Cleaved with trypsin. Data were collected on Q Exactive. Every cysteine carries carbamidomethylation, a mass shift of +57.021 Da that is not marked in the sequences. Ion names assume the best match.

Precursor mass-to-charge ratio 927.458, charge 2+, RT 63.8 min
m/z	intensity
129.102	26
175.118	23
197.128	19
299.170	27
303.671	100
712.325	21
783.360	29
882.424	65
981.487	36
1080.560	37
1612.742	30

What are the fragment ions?
175.118: y1; 712.325: y6; 783.360: y7; 882.424: y8; 981.487: y9; 1080.560: y10; 1612.742: y15; 299.170: b3

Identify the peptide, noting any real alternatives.
* IQGMNTEVVVATGYTDR (confident, 99%)

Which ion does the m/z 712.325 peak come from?
Assignment for m/z 712.325: y6, i.e. the last 6 residues (TGYTDR), charge 1+.